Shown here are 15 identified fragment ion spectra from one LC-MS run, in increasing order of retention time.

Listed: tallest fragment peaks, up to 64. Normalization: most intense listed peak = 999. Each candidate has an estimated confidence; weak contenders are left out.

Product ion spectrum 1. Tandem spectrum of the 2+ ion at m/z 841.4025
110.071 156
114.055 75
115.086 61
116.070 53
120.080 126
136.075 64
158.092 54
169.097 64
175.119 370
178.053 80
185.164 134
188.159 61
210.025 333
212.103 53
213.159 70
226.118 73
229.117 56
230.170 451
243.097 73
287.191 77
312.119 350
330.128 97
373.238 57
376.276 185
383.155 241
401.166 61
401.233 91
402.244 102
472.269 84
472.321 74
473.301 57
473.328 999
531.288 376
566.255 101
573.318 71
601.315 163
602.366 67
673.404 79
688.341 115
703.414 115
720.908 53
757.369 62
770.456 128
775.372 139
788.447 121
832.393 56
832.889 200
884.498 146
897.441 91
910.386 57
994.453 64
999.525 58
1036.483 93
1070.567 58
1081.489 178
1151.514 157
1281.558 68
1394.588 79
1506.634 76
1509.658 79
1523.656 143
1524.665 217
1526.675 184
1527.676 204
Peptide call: [+229.1629]-GNAESSFNDENLR
Estimated confidence: 99%
Share of listed intensity explained: 37%
Backbone bonds with an ion: 11 of 12
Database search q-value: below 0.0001
Precursor neutral mass: 1680.790 Da
Order not fixed by the main ion series: F7-N8
Matched peaks: 120.080 immonium F | 158.092 y1-NH3 | 175.119 y1 | 230.170 tag ion | 287.191 b1 | 373.238 a2 | 401.233 b2 | 402.244 y3 | 472.269 b3 | 531.288 y4 | 573.318 a4 | 601.315 b4 | 688.341 b5 | 757.369 b6-H2O | 775.372 b6 | 832.393 precursor-H2O^2 | 832.889 precursor-NH3^2 | 994.453 y8 | 1036.483 b8 | 1081.489 y9 | 1151.514 b9 | 1281.558 y11 | 1394.588 b11

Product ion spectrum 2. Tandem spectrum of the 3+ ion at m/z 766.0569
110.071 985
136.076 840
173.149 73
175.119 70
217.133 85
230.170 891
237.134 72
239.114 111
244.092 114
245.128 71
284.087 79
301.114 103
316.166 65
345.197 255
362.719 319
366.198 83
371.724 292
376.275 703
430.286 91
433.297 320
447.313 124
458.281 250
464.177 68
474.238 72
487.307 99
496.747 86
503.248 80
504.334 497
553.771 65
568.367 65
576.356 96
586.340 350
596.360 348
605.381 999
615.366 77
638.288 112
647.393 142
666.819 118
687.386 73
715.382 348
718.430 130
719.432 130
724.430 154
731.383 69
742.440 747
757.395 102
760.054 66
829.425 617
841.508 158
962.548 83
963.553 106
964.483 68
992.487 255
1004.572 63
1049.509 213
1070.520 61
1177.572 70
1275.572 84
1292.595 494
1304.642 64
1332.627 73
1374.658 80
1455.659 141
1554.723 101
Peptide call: [+229.1629]-DIQENYGQDYVHTQK[+229.1629]
Estimated confidence: 99%
Share of listed intensity explained: 77%
Backbone bonds with an ion: 14 of 14
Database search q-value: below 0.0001
Precursor neutral mass: 2295.149 Da
Order not fixed by the main ion series: none
Matched peaks: 110.071 immonium H | 136.076 immonium Y | 230.170 tag ion | 237.134 int. VH | 239.114 int. HT | 244.092 int. EN | 301.114 int. GQD | 345.197 b1 | 362.719 y4-H2O^2 | 371.724 y4^2 | 376.275 y1 | 430.286 a2 | 458.281 b2 | 464.177 int. ENYG | 487.307 y2-NH3 | 504.334 y2 | 586.340 b3 | 605.381 y3 | 687.386 a4 | 715.382 b4 | 724.430 y4-H2O | 742.440 y4 | 760.054 precursor-H2O^3 | 829.425 b5 | 841.508 y5 | 992.487 b6 | 1004.572 y6 | 1049.509 b7 | 1177.572 b8 | 1275.572 b9-NH3 | 1292.595 b9 | 1455.659 b10 | 1554.723 b11

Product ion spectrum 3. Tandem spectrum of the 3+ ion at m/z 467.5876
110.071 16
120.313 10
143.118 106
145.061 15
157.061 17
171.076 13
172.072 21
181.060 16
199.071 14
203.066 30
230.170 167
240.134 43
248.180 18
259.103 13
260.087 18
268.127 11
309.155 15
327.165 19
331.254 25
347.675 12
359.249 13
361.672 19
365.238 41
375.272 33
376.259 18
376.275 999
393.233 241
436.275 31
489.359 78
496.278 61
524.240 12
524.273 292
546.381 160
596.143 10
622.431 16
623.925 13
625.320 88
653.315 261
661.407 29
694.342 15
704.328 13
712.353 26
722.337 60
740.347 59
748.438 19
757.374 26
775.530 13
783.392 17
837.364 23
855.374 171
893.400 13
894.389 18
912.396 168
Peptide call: [+229.1629]-YMESDGIK[+229.1629]
Estimated confidence: 99%
Share of listed intensity explained: 83%
Backbone bonds with an ion: 7 of 7
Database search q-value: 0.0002
Precursor neutral mass: 1399.741 Da
Order not fixed by the main ion series: none
Matched peaks: 203.066 int. SD | 230.170 tag ion | 260.087 int. SDG | 359.249 y1-NH3 | 365.238 a1 | 376.275 y1 | 393.233 b1 | 489.359 y2 | 496.278 a2 | 524.273 b2 | 546.381 y3 | 625.320 a3 | 653.315 b3 | 661.407 y4 | 712.353 a4 | 722.337 b4-H2O | 740.347 b4 | 748.438 y5 | 837.364 b5-H2O | 855.374 b5 | 894.389 b6-H2O | 912.396 b6

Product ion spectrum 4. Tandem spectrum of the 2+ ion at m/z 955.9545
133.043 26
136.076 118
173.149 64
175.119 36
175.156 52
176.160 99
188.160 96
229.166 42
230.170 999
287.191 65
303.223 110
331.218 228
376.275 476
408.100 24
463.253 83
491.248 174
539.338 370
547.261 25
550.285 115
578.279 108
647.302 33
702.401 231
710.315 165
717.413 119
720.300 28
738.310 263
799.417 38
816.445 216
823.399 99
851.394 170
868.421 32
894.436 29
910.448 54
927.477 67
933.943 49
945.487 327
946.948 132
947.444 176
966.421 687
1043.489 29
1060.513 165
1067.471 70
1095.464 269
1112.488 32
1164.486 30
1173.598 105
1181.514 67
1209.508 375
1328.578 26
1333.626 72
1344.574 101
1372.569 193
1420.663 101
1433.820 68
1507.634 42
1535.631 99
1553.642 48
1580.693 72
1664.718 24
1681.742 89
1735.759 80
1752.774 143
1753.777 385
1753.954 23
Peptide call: [+229.1629]-TC[+57.0215]SC[+57.0215]LDENYYK[+229.1629]
Estimated confidence: 99%
Share of listed intensity explained: 80%
Backbone bonds with an ion: 10 of 10
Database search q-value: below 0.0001
Precursor neutral mass: 1909.894 Da
Order not fixed by the main ion series: none
Matched peaks: 133.043 immonium C(cam) | 136.076 immonium Y | 230.170 tag ion | 303.223 a1 | 331.218 b1 | 376.275 y1 | 408.100 int. C[+57.0215]SC[+57.0215] | 463.253 a2 | 491.248 b2 | 539.338 y2 | 550.285 a3 | 578.279 b3 | 702.401 y3 | 710.315 a4 | 720.300 b4-H2O | 738.310 b4 | 799.417 y4-NH3 | 816.445 y4 | 823.399 a5 | 851.394 b5 | 927.477 y5-H2O | 945.487 y5 | 946.948 precursor-H2O^2 | 947.444 precursor-NH3^2 | 966.421 b6 | 1043.489 y6-NH3 | 1060.513 y6 | 1067.471 a7 | 1095.464 b7 | 1173.598 y7 | 1181.514 a8 | 1209.508 b8 | 1333.626 y8 | 1344.574 a9 | 1372.569 b9 | 1420.663 y9 | 1507.634 a10 | 1535.631 b10 | 1580.693 y10

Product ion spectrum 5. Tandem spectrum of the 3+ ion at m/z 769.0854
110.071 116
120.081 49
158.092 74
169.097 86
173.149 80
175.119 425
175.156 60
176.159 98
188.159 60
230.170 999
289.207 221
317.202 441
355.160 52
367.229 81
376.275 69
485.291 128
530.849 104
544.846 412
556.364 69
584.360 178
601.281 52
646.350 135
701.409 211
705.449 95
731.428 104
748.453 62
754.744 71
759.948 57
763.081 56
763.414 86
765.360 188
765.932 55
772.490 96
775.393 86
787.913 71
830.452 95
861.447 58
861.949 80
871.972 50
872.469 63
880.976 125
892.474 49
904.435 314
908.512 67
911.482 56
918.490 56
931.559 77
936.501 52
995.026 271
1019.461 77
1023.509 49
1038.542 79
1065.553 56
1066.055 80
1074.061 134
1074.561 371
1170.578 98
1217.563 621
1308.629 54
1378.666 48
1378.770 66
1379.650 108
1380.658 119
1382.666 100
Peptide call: [+229.1629]-SPAVFK[+229.1629]PTDEETIQER
Estimated confidence: 99%
Share of listed intensity explained: 66%
Backbone bonds with an ion: 11 of 15
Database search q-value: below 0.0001
Precursor neutral mass: 2304.234 Da
Order not fixed by the main ion series: P2-A3, P7-T8, I13-E15
Matched peaks: 120.081 immonium F | 158.092 y1-NH3 | 169.097 int. PA | 175.119 y1 | 230.170 tag ion | 289.207 a1 | 317.202 b1 | 485.291 b3 | 544.846 b6^2 | 556.364 a4 | 584.360 b4 | 646.350 y5 | 701.409 b9^2 | 731.428 b5 | 763.081 precursor-H2O^3 | 763.414 precursor-NH3^3 | 765.932 b10^2 | 772.490 int. PAVFK[+229.1629] | 775.393 y6 | 787.913 y11^2 | 830.452 b11^2 | 861.447 y12^2 | 861.949 y12^2 isotope | 871.972 b12-H2O^2 | 872.469 b12-NH3^2 | 880.976 b12^2 | 904.435 y7 | 995.026 y15^2 | 1019.461 y8 | 1217.563 y10

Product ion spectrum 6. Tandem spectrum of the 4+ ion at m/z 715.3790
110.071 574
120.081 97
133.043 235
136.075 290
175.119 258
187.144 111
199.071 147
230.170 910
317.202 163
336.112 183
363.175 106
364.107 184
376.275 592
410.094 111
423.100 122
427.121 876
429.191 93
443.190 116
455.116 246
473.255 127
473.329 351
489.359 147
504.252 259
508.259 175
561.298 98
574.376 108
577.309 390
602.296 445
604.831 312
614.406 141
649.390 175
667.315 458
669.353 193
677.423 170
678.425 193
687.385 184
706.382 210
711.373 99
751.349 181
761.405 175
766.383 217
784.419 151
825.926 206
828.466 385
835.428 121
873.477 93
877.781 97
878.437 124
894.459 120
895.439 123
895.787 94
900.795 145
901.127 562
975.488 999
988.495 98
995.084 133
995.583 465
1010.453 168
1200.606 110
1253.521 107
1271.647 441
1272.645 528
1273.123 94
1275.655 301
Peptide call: [+229.1629]-YDVEK[+229.1629]DEPVRDANGYC[+57.0215]IK[+229.1629]
Estimated confidence: 90%
Share of listed intensity explained: 23%
Backbone bonds with an ion: 6 of 17
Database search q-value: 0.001
Precursor neutral mass: 2857.487 Da
Order not fixed by the main ion series: Y1-D2, V3-D6, P8-Y15
Matched peaks: 133.043 immonium C(cam) | 136.075 immonium Y | 230.170 tag ion | 376.275 y1 | 489.359 y2 | 508.259 b2 | 604.831 b6^2 | 649.390 y3 | 669.353 b7^2 | 761.405 y11^2 | 784.419 y16^3 | 825.926 y12^2 | 894.459 b11-NH3^2

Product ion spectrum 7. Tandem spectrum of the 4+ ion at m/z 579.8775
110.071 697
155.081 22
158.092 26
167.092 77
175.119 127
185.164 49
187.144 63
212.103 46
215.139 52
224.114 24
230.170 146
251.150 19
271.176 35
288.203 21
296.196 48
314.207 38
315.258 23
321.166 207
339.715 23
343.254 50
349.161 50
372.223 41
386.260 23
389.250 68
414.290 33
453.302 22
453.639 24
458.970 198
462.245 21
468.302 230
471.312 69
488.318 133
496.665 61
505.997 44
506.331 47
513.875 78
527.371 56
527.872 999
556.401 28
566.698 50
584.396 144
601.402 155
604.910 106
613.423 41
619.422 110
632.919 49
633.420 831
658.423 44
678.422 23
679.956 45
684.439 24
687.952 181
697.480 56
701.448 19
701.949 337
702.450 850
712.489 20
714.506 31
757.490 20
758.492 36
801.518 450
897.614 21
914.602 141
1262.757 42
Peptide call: [+229.1629]-LAGLLK[+229.1629]PGGHLVTLVTLR
Estimated confidence: 99%
Share of listed intensity explained: 81%
Backbone bonds with an ion: 16 of 17
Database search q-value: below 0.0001
Precursor neutral mass: 2315.481 Da
Order not fixed by the main ion series: P7-G8
Matched peaks: 110.071 immonium H | 155.081 int. PG | 158.092 y1-NH3 | 175.119 y1 | 187.144 int. TL-CO | 212.103 int. PGG | 215.139 int. TL | 230.170 tag ion | 251.150 int. HL | 271.176 y2-NH3 | 288.203 y2 | 296.196 int. LVT-H2O | 314.207 int. LVT | 315.258 a1 | 343.254 b1 | 349.161 int. PGGH | 372.223 y3-NH3 | 389.250 y3 | 414.290 b2 | 453.302 b3-H2O | 462.245 int. PGGHL | 468.302 b10^3 | 471.312 b3 | 488.318 y4 | 505.997 b11^3 | 506.331 b11^3 isotope | 527.872 b6^2 | 556.401 a4 | 584.396 b4 | 601.402 y5 | 604.910 b8^2 | 633.420 b9^2 | 684.439 y6-H2O | 697.480 b5 | 701.949 b10^2 | 702.450 y6 | 758.492 b11^2 | 801.518 y7 | 914.602 y8 | 1262.757 y12

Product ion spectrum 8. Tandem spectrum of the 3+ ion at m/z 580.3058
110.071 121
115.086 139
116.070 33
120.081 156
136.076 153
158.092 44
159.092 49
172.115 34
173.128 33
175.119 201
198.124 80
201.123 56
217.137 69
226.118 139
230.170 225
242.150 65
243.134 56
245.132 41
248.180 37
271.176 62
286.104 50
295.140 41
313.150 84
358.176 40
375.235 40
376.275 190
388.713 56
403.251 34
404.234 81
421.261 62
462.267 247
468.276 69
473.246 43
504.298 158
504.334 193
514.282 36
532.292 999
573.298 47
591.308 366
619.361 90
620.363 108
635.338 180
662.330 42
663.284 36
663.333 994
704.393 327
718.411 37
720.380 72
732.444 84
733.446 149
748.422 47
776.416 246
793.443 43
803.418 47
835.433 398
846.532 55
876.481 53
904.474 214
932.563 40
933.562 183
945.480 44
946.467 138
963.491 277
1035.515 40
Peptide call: [+229.1629]-SSQMLQMLESSLR
Estimated confidence: 99%
Share of listed intensity explained: 68%
Backbone bonds with an ion: 10 of 12
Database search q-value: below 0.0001
Precursor neutral mass: 1737.896 Da
Order not fixed by the main ion series: S1-S2, S11-L12
Matched peaks: 158.092 y1-NH3 | 173.128 int. SL-CO | 175.119 y1 | 201.123 int. SL | 217.137 int. ML-CO | 230.170 tag ion | 242.150 int. LQ | 243.134 int. LE | 245.132 int. ML | 271.176 y2-NH3 | 375.235 y3 | 404.234 b2 | 462.267 y4 | 473.246 y8-H2O^2 | 504.298 a3 | 514.282 b3-H2O | 532.292 b3 | 573.298 y5-H2O | 591.308 y5 | 635.338 a4 | 663.333 b4 | 704.393 y6 | 748.422 a5 | 776.416 b5 | 835.433 y7 | 876.481 a6 | 904.474 b6 | 945.480 y8-H2O | 946.467 y8-NH3 | 963.491 y8 | 1035.515 b7

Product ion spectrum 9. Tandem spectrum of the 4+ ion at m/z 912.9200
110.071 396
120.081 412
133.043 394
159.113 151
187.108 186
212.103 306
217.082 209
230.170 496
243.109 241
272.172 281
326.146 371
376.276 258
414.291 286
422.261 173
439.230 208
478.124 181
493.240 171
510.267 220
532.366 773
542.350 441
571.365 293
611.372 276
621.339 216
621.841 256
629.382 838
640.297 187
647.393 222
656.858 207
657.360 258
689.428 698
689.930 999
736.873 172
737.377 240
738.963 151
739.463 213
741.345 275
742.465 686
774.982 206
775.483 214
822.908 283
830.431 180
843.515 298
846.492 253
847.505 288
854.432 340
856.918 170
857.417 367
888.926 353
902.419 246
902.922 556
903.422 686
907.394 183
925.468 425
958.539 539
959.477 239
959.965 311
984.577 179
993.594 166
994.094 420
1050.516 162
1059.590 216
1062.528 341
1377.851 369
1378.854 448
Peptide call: [+229.1629]-AIQSLTDTC[+57.0215]SDDLSVVTDC[+57.0215]M[+15.9949]EHALTAC[+57.0215]HPR
Estimated confidence: 90%
Share of listed intensity explained: 34%
Backbone bonds with an ion: 14 of 29
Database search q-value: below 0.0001
Precursor neutral mass: 3647.651 Da
Order not fixed by the main ion series: A1-I2, C9-V15, V16-E21, A26-H28, P29-R30
Matched peaks: 110.071 immonium H | 133.043 immonium C(cam) | 230.170 tag ion | 272.172 y2 | 414.291 b2 | 478.124 int. C[+57.0215]SDD | 542.350 b3 | 611.372 b4-H2O | 629.382 b4 | 640.297 y5 | 741.345 y6 | 742.465 b5 | 843.515 b6 | 854.432 y7 | 907.394 y15^2 | 925.468 y8 | 958.539 b7 | 1059.590 b8 | 1062.528 y9

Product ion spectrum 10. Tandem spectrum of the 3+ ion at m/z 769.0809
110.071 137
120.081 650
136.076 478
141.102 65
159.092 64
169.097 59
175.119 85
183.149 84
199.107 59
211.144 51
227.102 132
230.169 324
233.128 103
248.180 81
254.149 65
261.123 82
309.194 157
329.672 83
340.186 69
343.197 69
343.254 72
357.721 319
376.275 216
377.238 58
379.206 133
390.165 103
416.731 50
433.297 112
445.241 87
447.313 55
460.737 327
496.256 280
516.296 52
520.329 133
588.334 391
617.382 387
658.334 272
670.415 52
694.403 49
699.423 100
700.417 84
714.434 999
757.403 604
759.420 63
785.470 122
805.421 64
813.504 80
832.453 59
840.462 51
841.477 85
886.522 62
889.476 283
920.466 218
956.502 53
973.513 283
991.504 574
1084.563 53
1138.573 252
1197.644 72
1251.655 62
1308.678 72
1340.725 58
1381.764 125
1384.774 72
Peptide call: [+229.1629]-FPNPFGLASATPATSTPMIR
Estimated confidence: 90%
Share of listed intensity explained: 21%
Backbone bonds with an ion: 8 of 19
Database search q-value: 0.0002
Precursor neutral mass: 2304.221 Da
Order not fixed by the main ion series: P2-N3, P4-F5, L7-T11, P12-A13, T14-T16, P17-I19
Matched peaks: 120.081 immonium F | 175.119 y1 | 230.169 tag ion | 377.238 b1 | 516.296 y4 | 588.334 b3 | 805.421 y7 | 832.453 b5 | 889.476 b6 | 973.513 y9
Likely also present: [+229.1629]-ENNAVYAFLGLTAPPGSK[+229.1629] [z=3] - 376.275 y1 | 520.329 y3 | 617.382 y4 | 658.334 b4 | 714.434 y5 | 757.403 b5 | 785.470 y6 | 886.522 y7 | 920.466 b6 | 991.504 b7 | 1138.573 b8 | 1251.655 b9 | 1308.678 b10

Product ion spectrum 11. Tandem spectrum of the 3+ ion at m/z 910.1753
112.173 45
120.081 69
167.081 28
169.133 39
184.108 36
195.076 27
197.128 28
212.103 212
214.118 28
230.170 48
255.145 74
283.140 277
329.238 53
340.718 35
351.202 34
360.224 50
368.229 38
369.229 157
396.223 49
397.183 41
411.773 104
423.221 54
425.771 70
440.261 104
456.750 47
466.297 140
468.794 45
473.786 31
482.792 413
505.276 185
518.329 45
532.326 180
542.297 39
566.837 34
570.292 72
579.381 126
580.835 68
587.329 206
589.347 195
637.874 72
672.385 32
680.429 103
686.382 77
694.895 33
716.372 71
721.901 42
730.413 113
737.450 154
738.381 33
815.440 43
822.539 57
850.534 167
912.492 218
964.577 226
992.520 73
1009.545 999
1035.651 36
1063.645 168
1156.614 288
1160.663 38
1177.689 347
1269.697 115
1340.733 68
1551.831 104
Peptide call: [+229.1629]-VHLTGINVNPNALFPPVEFPAPR
Estimated confidence: 99%
Share of listed intensity explained: 93%
Backbone bonds with an ion: 19 of 22
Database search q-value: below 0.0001
Precursor neutral mass: 2727.504 Da
Order not fixed by the main ion series: P20-R23
Matched peaks: 120.081 immonium F | 169.133 int. PV-CO | 184.108 int. NP-CO | 197.128 int. PV | 212.103 int. NP | 214.118 int. NV | 230.170 tag ion | 255.145 y2-NH3 | 283.140 int. PNA | 329.238 b1 | 340.718 b4^2 | 360.224 b5-H2O^2 | 369.229 b5^2 | 396.223 int. PNAL | 397.183 int. NPNA | 423.221 int. PPVE | 425.771 b6^2 | 440.261 y4 | 456.750 y8^2 | 466.297 b2 | 473.786 b7-H2O^2 | 482.792 b7^2 | 505.276 y9^2 | 532.326 b8^2 | 570.292 y10-NH3^2 | 579.381 b3 | 580.835 b9-NH3^2 | 587.329 y5 | 589.347 b9^2 | 637.874 b10^2 | 680.429 b4 | 686.382 b11-NH3^2 | 694.895 b11^2 | 716.372 y6 | 721.901 b12-NH3^2 | 730.413 b12^2 | 737.450 b5 | 815.440 y7 | 822.539 a6 | 850.534 b6 | 912.492 y8 | 964.577 b7 | 992.520 y9-NH3 | 1009.545 y9 | 1035.651 a8 | 1063.645 b8 | 1156.614 y10 | 1160.663 b9-NH3 | 1177.689 b9 | 1269.697 y11 | 1340.733 y12 | 1551.831 y14

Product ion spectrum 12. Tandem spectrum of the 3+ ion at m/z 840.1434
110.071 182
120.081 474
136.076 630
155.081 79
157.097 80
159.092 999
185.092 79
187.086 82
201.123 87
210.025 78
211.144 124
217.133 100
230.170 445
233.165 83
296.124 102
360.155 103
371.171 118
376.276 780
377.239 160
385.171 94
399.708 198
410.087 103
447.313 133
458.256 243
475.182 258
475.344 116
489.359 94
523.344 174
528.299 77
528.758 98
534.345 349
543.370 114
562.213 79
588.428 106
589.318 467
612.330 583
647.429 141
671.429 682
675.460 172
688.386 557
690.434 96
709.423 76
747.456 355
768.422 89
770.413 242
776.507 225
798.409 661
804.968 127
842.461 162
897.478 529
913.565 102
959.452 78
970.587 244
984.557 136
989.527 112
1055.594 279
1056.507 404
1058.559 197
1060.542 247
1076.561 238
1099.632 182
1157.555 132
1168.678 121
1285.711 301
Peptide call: [+229.1629]-LSLQPSEAIFLDDLGSNLK[+229.1629]
Estimated confidence: 99%
Share of listed intensity explained: 25%
Backbone bonds with an ion: 9 of 18
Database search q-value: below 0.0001
Precursor neutral mass: 2517.408 Da
Order not fixed by the main ion series: L1-L3, P5-E7, F10-L14, S16-N17
Matched peaks: 120.081 immonium F | 230.170 tag ion | 376.276 y1 | 385.171 int. PSEA | 489.359 y2 | 543.370 b3 | 671.429 b4 | 690.434 y4 | 747.456 y5 | 984.557 b7 | 1055.594 b8 | 1168.678 b9

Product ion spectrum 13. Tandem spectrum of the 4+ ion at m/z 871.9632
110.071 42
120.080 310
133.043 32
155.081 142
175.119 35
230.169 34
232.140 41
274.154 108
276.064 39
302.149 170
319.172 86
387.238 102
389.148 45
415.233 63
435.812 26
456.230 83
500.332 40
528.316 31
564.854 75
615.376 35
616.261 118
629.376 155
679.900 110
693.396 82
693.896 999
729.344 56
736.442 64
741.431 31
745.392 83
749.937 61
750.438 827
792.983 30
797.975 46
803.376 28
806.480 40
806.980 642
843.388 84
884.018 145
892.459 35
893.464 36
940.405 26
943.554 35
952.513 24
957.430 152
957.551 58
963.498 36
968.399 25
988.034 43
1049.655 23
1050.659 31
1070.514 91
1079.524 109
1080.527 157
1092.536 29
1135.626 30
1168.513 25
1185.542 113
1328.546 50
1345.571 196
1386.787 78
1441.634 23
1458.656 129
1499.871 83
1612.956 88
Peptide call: [+229.1629]-LK[+229.1629]GIEEEEILPGFILC[+57.0215]DLNNLC[+57.0215]HSGR
Estimated confidence: 99%
Share of listed intensity explained: 80%
Backbone bonds with an ion: 21 of 25
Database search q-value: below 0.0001
Precursor neutral mass: 3483.824 Da
Order not fixed by the main ion series: L1-I4, P11-G12
Matched peaks: 110.071 immonium H | 120.080 immonium F | 133.043 immonium C(cam) | 155.081 int. PG | 175.119 y1 | 230.169 tag ion | 232.140 y2 | 276.064 int. C[+57.0215]D | 302.149 y3-NH3 | 319.172 y3 | 389.148 int. LC[+57.0215]D | 415.233 int. LPGF | 435.812 b4^2 | 456.230 y4 | 500.332 b5^2 | 528.316 int. PGFIL | 564.854 b6^2 | 616.261 y5 | 629.376 b7^2 | 693.896 b8^2 | 729.344 y6 | 741.431 b9-H2O^2 | 750.438 b9^2 | 797.975 b10-H2O^2 | 806.980 b10^2 | 843.388 y7 | 884.018 b12^2 | 940.405 y8-NH3 | 957.430 y8 | 957.551 b13^2 | 1070.514 y9 | 1168.513 y10-NH3 | 1185.542 y10 | 1328.546 y11-NH3 | 1345.571 y11 | 1386.787 b8 | 1441.634 y12-NH3 | 1458.656 y12 | 1499.871 b9 | 1612.956 b10

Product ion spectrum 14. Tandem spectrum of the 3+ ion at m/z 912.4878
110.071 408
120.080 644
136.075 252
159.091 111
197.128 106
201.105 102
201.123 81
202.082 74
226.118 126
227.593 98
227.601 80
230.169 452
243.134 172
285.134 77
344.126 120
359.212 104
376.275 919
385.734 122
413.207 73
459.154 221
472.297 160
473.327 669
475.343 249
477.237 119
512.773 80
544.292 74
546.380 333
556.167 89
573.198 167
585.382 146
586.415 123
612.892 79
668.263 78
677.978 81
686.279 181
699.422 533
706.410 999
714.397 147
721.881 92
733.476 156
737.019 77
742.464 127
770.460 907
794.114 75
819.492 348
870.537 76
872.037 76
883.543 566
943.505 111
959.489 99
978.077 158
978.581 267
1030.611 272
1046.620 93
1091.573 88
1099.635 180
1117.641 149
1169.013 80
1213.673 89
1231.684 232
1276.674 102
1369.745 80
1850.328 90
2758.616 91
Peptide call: [+229.1629]-ELLNALFSNPMDDNLIC[+57.0215]AVK[+229.1629]
Estimated confidence: 99%
Share of listed intensity explained: 63%
Backbone bonds with an ion: 16 of 19
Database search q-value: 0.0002
Precursor neutral mass: 2734.442 Da
Order not fixed by the main ion series: P10-M11, N14-L15
Matched peaks: 120.080 immonium F | 202.082 int. SN | 230.169 tag ion | 344.126 int. PMD | 359.212 b1 | 376.275 y1 | 459.154 int. PMDD | 472.297 b2 | 475.343 y2 | 546.380 y3 | 573.198 int. PMDDN | 585.382 b3 | 686.279 int. PMDDNL | 699.422 b4 | 706.410 y4 | 742.464 a5 | 770.460 b5 | 819.492 y5 | 883.543 b6 | 1030.611 b7 | 1046.620 y7 | 1099.635 b8-H2O | 1117.641 b8 | 1213.673 b9-H2O | 1231.684 b9 | 1276.674 y9

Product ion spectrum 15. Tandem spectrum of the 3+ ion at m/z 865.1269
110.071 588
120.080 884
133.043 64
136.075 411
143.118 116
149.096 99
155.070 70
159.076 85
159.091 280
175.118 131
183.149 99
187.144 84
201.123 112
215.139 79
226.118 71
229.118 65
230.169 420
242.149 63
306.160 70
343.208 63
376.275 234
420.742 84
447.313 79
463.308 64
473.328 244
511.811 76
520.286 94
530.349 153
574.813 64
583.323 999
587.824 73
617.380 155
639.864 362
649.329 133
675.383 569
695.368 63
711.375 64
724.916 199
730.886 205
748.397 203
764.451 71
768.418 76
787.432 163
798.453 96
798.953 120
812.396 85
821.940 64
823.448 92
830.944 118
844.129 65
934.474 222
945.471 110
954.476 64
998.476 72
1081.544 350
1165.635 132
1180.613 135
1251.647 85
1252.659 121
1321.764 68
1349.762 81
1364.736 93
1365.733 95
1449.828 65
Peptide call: [+229.1629]-DRPIEPLDLAVFWVEYVM[+15.9949]R
Estimated confidence: 90%
Share of listed intensity explained: 65%
Backbone bonds with an ion: 8 of 18
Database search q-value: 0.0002
Precursor neutral mass: 2592.359 Da
Order not fixed by the main ion series: D1-E5, P6-D8, V14-M18
Matched peaks: 120.080 immonium F | 136.075 immonium Y | 159.091 immonium W | 175.118 y1 | 201.123 int. LD-CO | 229.118 int. LD | 230.169 tag ion | 242.149 b2-H2O^2 | 420.742 b5^2 | 520.286 y4-CH4SO | 574.813 b8-NH3^2 | 583.323 b8^2 | 639.864 b9^2 | 649.329 y5-CH4SO | 675.383 b10^2 | 724.916 b11^2 | 748.397 y6-CH4SO | 798.453 b12^2 | 798.953 b12^2 isotope | 812.396 y6 | 823.448 b5-NH3 | 934.474 y7-CH4SO | 998.476 y7 | 1081.544 y8-CH4SO | 1165.635 b8 | 1180.613 y9-CH4SO | 1251.647 y10-CH4SO | 1252.659 y10-CH4SO isotope | 1321.764 a10 | 1349.762 b10 | 1364.736 y11-CH4SO | 1365.733 y11-CH4SO isotope

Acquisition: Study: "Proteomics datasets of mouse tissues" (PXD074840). The biological material was derived from Mus musculus. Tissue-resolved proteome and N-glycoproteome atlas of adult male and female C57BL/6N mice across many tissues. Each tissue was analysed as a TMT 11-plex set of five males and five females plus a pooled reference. Tissue lysis in RIPA, acetone precipitation, trypsin digestion, TMT11plex labelling, ZIC-HILIC glycopeptide enrichment; Vanquish Neo nanoLC, Orbitrap Exploris 240, DDA stepped HCD. The sample was digested using trypsin. Fragmentation was carried out by HCD, with Orbitrap Exploris 240 as the instrument.